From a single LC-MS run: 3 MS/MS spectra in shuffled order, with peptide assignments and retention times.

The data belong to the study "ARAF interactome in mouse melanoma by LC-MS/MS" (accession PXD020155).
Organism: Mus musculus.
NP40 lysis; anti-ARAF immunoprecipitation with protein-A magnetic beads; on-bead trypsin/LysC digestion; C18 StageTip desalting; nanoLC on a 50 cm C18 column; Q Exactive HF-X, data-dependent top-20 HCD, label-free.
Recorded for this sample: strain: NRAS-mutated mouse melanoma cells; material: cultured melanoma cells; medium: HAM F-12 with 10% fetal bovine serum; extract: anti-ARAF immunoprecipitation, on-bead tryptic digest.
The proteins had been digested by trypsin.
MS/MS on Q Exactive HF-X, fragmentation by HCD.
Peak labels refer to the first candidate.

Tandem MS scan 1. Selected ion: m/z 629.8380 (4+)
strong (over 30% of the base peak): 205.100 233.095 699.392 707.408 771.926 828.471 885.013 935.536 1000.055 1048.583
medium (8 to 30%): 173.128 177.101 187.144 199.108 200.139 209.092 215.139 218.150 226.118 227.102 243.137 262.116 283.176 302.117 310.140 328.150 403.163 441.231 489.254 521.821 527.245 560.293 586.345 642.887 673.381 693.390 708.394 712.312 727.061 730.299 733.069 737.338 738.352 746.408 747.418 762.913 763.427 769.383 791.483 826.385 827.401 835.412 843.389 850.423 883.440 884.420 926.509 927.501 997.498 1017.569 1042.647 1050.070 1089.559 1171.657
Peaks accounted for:
m/z 218.150: y2 +AK
m/z 1042.647: y9
m/z 521.821: y9++
m/z 586.345: y10++ +E
m/z 642.887: y11++ +I
m/z 707.408: y12++ +E
m/z 771.926: y13++ +E
m/z 828.471: y14++ +L
m/z 885.013: y15++ +L
m/z 935.536: y16++ +T
m/z 1000.055: y17++ +E
m/z 1048.583: y18++ +P
m/z 699.392: y18+++
m/z 733.069: y19+++ +T
m/z 233.095: b2 +MT
m/z 200.139: y2-H2O
m/z 762.913: y13-H2O++
m/z 302.117: b3-H2O
m/z 403.163: b4-H2O
m/z 730.299: b7-H2O
m/z 843.389: b8-H2O
m/z 205.100: a2
m/z 187.144: internal TL-CO
m/z 199.108: internal TP
m/z 209.092: internal PE-H2O
m/z 215.139: internal TL
m/z 227.102: internal PE
m/z 310.140: internal TPE-H2O
m/z 328.150: internal TPE
m/z 441.231: internal PETL
Leading candidate: MTSTPETLLEEIEAKNRELIAK
Conf.: 99%
Eluted at 77.3 min

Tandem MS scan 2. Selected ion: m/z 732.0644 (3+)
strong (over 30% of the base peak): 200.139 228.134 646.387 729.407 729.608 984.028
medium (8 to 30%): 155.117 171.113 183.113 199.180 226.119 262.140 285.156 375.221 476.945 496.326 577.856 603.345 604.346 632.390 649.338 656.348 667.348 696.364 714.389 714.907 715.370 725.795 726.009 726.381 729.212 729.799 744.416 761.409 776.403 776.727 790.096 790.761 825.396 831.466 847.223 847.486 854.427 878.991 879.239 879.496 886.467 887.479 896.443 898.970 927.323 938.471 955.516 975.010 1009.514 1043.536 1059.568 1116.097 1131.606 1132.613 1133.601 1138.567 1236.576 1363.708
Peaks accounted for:
m/z 262.140: y2 +DK
m/z 375.221: y3 +I
m/z 696.364: y6 +GTY
m/z 825.396: y7 +E
m/z 938.471: y8 +I
m/z 1009.514: y9 +A
m/z 1138.567: y10 +E
m/z 1363.708: y12 +PK
m/z 898.970: y16++
m/z 955.516: y17++ +L
m/z 984.028: y18++ +G
m/z 228.134: b2 +NI
m/z 285.156: b3 +G
m/z 831.466: b8
m/z 975.010: y18-H2O++
m/z 200.139: a2
m/z 726.381: precursor-NH3+++
Leading candidate: NIGLGFKTPKEAIEGTYIDK
Conf.: 99%
Eluted at 60.1 min

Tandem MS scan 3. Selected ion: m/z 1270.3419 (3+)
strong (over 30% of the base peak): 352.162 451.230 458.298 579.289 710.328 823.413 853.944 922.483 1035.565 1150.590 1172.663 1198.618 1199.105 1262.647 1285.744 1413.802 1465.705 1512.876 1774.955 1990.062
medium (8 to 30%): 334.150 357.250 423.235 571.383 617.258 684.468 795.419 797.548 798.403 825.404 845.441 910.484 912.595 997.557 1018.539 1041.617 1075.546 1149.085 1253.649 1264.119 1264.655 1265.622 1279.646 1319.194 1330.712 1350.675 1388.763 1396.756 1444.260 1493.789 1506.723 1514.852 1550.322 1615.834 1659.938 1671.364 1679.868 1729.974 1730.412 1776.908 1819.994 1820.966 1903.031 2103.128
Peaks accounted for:
m/z 357.250: y3 +LPK
m/z 458.298: y4 +T
m/z 571.383: y5 +L
m/z 684.468: y6 +I
m/z 797.548: y7 +I
m/z 1041.617: y9 +ED
m/z 1172.663: y10 +M
m/z 1285.744: y11 +I
m/z 1413.802: y12 +Q
m/z 1512.876: y13 +V
m/z 1659.938: y14 +F
m/z 1774.955: y15 +D
m/z 1903.031: y16 +Q
m/z 1990.062: y17 +S
m/z 2103.128: y18 +L
m/z 1444.260: y25++
m/z 1493.789: y26++ +V
m/z 352.162: b3 +VDH
m/z 451.230: b4 +V
m/z 579.289: b5 +Q
m/z 710.328: b6 +M
m/z 823.413: b7 +I
m/z 922.483: b8 +V
m/z 1035.565: b9 +L
m/z 1150.590: b10 +D
m/z 1279.646: b11 +E
m/z 1350.675: b12 +A
m/z 1465.705: b13 +D
m/z 853.944: b15++ +KL
m/z 910.484: b16++ +L
m/z 1075.546: b19++ +SQD
m/z 1149.085: b20++ +F
m/z 1198.618: b21++ +V
m/z 1262.647: b22++ +Q
m/z 1319.194: b23++ +I
m/z 1506.723: b26++ +MED
m/z 1396.756: y12-NH3
m/z 1671.364: y29-NH3++
m/z 334.150: b3-H2O
m/z 1018.539: b9-NH3
m/z 845.441: b15-NH3++
m/z 1253.649: b22-H2O++
m/z 423.235: a4
m/z 795.419: a7
m/z 1264.655: precursor-NH3+++
Leading candidate: VDHVQMIVLDEADKLLSQDFVQIMEDIILTLPK
Conf.: 99%
Eluted at 106.3 min